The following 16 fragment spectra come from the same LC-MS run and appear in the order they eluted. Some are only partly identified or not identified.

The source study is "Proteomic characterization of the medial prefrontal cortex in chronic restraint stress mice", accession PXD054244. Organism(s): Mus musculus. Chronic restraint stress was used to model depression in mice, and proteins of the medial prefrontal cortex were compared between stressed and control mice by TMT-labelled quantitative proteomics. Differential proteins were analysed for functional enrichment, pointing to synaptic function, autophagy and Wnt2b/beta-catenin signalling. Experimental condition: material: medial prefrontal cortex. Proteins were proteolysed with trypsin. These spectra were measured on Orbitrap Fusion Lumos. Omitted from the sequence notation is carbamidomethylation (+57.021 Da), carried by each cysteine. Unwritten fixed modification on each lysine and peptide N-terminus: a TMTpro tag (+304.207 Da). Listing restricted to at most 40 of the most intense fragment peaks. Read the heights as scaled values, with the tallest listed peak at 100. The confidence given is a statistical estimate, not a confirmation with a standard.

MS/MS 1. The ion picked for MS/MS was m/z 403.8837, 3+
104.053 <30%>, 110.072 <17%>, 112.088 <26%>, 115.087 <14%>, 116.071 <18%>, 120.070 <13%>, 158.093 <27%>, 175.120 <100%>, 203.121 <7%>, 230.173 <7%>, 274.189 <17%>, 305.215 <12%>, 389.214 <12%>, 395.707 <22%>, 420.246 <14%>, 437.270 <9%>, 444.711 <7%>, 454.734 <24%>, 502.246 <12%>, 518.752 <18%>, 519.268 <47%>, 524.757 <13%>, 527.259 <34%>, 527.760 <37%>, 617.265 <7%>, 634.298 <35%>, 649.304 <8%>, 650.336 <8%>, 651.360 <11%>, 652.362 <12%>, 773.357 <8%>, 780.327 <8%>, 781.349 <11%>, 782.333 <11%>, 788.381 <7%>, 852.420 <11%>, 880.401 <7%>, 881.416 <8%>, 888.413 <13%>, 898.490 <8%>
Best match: DRDNMVR [95%]
Modifications: only the fixed ones; Formula: C42[13C]7H85N15[15N]2O16S; Error: +3.0 ppm; Matched intensity: 51%; Species: Mus musculus; Residues the ladder does not order: none
Ions assigned:
immonium M: 104.053
immonium R-17: 112.088
y1-17: 158.093
y1: 175.120
y3^2+: 203.121
y2: 274.189
whole tag: 305.215
y6^2+: 395.707
b1: 420.246
y4-17: 502.246
y4: 519.268
y5-17: 617.265
y5: 634.298
b4-17: 788.381

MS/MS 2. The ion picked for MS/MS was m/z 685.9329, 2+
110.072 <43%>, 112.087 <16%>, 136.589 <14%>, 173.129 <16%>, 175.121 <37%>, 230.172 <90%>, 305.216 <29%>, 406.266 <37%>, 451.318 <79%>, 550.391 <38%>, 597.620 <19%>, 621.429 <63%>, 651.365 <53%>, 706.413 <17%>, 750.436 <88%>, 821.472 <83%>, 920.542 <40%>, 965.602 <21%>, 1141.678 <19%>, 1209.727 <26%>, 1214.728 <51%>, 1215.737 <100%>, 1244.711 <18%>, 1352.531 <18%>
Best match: TSGTVAVK [85%]
Modifications: only the fixed ones; Formula: C48[13C]14H109N11[15N]4O18; Error: +6.3 ppm; Matched intensity: 52%; Species: Mus musculus; Residues the ladder does not order: S2-T4
Ions assigned:
whole tag: 305.216
b1: 406.266
y1: 451.318
y2: 550.391
y3: 621.429
b4: 651.365
b5: 750.436
b6: 821.472
b7: 920.542
y7: 965.602

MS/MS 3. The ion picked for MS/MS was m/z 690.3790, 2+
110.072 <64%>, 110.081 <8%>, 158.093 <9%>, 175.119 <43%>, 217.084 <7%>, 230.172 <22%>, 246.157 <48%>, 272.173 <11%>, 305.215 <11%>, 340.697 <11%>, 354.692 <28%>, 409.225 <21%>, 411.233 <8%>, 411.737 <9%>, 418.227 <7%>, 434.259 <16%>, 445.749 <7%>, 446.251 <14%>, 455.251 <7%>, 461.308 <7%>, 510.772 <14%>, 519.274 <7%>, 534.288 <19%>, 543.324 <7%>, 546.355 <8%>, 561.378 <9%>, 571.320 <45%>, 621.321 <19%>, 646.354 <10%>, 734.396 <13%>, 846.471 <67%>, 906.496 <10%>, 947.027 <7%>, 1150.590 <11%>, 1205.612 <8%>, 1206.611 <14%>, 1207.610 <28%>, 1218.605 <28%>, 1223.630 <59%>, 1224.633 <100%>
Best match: GGDSITAVEAR [90%]
Modifications: only the fixed ones; Formula: C51[13C]7H99N15[15N]2O21; Error: +4.2 ppm; Matched intensity: 30%; Species: Mus musculus; Residues the ladder does not order: G1-D3, T6-A7, V8-E9
Ions assigned:
y1-17: 158.093
y1: 175.119
y2: 246.157
whole tag: 305.215
b3: 534.288
b4: 621.321
y6: 646.354
b5: 734.396
y8: 846.471
b7: 906.496

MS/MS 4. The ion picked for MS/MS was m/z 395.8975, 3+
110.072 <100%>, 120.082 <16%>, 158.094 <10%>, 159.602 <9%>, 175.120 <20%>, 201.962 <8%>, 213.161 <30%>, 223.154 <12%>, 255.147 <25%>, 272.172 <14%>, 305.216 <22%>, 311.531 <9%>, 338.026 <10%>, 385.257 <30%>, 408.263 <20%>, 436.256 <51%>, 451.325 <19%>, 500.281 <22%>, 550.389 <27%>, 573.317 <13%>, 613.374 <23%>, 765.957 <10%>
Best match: MHIDIPR [95%]
Modifications: only the fixed ones; Formula: C46[13C]7H89N13[15N]2O13S; Error: +3.9 ppm; Matched intensity: 70%; Species: Mus musculus; Residues the ladder does not order: none
Ions assigned:
immonium H: 110.072
y1-17: 158.094
y1: 175.120
y2-17: 255.147
y2: 272.172
whole tag: 305.216
y3: 385.257
a1: 408.263
b1: 436.256
y4: 500.281
b2: 573.317
y5: 613.374

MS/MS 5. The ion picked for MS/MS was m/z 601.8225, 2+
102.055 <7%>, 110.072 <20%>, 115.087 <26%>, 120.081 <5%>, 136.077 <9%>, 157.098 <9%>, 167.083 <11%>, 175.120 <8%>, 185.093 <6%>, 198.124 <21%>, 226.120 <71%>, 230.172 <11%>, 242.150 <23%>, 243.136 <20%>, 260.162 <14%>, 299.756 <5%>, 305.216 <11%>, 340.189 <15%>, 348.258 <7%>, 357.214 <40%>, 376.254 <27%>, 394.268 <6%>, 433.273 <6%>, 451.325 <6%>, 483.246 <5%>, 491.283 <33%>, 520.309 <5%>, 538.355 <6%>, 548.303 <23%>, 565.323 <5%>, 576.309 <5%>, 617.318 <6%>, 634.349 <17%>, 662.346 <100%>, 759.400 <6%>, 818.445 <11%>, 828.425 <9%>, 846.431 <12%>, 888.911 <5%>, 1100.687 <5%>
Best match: unknown

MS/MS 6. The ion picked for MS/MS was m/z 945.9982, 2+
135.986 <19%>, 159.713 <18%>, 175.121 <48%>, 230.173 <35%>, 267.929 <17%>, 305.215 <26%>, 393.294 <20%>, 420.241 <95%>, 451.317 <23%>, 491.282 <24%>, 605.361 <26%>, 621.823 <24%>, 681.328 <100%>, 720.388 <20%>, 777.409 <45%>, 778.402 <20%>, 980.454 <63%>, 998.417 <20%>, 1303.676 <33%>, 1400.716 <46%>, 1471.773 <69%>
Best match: DAPPLLPSDTGQGYR [80%]
Ions assigned:
y1: 175.121
whole tag: 305.215
b1: 420.241
b2: 491.282
y6: 681.328
y9: 980.454
y12: 1303.676
y13: 1400.716
y14: 1471.773

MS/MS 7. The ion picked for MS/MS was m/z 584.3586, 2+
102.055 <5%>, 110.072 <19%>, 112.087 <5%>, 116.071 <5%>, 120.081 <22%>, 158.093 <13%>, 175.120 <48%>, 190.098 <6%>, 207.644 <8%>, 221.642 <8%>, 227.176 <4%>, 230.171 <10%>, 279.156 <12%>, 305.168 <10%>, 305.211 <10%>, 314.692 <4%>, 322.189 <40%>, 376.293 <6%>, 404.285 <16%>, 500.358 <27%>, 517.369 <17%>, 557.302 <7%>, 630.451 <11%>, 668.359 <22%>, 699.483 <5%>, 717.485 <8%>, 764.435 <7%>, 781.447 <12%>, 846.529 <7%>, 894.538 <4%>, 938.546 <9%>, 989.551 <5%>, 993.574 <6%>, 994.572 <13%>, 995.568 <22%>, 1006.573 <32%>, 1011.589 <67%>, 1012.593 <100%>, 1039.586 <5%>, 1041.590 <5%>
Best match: VLLSEFR [90%]
Modifications: only the fixed ones; Formula: C48[13C]7H91N11[15N]2O14; Error: +3.6 ppm; Matched intensity: 32%; Species: Mus musculus; Residues the ladder does not order: none
Ions assigned:
immonium E: 102.055
immonium R-17: 112.087
immonium F: 120.081
y1-17: 158.093
y1: 175.120
y2: 322.189
a1: 376.293
b1: 404.285
b2: 517.369
b3: 630.451
b4: 717.485
y6: 764.435
b5: 846.529

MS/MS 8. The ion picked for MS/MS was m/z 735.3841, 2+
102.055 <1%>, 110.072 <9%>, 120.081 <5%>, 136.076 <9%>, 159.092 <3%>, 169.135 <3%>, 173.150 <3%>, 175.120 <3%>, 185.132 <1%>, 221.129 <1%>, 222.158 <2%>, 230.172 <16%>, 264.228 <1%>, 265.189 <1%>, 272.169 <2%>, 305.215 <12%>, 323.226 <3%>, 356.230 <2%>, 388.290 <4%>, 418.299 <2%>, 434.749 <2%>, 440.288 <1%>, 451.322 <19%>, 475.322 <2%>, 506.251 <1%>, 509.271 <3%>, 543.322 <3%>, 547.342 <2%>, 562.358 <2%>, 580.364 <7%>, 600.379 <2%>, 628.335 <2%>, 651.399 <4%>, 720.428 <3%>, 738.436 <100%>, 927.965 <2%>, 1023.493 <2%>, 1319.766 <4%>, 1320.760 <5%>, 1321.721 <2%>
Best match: not identified

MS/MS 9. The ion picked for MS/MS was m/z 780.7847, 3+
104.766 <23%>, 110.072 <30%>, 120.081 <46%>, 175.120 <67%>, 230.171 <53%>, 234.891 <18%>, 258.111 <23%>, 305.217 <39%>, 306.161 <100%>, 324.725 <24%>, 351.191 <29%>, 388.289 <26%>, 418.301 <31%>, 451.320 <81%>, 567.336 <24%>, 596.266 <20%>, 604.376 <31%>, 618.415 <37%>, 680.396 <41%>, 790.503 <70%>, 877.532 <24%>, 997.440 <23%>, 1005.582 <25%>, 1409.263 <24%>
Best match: no peptide assigned

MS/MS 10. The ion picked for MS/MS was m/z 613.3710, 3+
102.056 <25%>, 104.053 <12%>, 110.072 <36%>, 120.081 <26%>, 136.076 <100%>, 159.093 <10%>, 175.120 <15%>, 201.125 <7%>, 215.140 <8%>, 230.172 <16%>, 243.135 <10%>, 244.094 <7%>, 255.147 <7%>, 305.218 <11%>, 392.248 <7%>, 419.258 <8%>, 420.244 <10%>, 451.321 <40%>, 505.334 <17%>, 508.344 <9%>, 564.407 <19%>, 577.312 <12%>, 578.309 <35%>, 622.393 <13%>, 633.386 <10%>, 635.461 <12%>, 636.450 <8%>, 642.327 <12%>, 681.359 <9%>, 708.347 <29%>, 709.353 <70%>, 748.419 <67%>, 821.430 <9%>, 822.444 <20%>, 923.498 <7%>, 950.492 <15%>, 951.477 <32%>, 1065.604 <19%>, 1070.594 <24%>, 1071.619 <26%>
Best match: SIQDIENVALK [85%]
Modifications: only the fixed ones; Formula: C69[13C]14H142N16[15N]4O25; Error: +5.7 ppm; Matched intensity: 24%; Species: Mus musculus; Residues the ladder does not order: I5-A9
Ions assigned:
immonium E: 102.056
whole tag: 305.218
b1: 392.248
y1: 451.321
b2: 505.334
y2: 564.407
b3: 633.386
b4: 748.419

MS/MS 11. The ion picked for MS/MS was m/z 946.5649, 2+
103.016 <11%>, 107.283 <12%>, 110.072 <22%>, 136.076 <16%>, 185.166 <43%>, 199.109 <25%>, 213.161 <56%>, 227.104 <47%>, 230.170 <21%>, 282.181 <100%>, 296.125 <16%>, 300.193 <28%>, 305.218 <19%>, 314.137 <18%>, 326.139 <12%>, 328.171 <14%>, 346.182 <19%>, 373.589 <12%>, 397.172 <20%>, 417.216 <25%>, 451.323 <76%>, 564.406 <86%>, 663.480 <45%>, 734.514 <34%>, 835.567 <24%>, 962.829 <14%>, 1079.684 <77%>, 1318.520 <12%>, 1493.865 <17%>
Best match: unknown

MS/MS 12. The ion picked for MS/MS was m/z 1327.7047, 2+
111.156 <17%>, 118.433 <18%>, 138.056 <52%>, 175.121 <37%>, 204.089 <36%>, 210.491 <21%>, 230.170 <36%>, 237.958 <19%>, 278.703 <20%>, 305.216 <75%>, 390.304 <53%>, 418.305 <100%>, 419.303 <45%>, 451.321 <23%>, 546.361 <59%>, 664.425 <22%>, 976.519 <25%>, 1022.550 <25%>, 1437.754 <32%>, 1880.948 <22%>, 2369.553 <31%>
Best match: not identified

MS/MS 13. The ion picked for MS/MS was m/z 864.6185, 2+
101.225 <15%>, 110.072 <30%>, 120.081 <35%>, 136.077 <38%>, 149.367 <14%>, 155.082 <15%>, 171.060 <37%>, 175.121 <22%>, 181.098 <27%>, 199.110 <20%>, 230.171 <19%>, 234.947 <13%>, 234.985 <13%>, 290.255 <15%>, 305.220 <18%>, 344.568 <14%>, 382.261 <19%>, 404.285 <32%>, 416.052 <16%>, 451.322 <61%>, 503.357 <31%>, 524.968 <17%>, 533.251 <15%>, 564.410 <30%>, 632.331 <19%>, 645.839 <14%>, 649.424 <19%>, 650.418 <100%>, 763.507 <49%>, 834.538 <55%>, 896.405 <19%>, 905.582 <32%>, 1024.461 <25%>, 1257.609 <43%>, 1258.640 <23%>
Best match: unidentified

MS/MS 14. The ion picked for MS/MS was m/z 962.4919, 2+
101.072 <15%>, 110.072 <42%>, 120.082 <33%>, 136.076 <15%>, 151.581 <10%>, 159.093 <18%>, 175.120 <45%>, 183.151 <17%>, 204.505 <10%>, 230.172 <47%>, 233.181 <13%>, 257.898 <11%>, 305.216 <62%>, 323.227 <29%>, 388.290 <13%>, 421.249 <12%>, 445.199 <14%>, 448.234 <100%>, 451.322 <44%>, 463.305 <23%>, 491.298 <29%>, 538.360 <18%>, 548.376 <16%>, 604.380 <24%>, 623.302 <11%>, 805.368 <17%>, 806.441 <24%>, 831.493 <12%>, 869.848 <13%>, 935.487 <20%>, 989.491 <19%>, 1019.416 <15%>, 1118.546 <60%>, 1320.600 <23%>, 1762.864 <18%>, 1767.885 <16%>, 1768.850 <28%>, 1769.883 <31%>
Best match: WLSDELAGNADSWR [80%]
Ions assigned:
immonium W: 159.093
y1: 175.120
whole tag: 305.216
LSDE internal: 445.199
y3: 448.234
a1: 463.305
b1: 491.298
b2: 604.380
y7: 805.368
b4: 806.441
b5: 935.487
y9: 989.491
y10: 1118.546
y12: 1320.600

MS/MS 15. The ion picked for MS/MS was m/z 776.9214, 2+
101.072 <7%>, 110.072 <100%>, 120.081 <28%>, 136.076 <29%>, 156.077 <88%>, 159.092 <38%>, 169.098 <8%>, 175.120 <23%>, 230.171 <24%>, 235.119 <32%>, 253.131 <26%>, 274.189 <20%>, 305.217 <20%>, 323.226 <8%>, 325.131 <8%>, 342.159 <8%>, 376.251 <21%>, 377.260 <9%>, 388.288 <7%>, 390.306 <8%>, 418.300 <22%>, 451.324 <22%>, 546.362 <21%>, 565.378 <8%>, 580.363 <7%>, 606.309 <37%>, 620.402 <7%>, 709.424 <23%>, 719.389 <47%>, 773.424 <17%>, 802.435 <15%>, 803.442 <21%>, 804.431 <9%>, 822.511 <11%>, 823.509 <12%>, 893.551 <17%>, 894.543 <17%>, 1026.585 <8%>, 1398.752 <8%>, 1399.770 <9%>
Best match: no peptide assigned

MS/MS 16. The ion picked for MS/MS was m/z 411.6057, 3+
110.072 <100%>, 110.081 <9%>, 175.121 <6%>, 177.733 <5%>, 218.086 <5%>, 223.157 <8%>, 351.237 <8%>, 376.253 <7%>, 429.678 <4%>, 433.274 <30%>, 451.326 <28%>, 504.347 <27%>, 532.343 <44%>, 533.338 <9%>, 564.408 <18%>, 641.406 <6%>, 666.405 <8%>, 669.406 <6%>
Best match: unidentified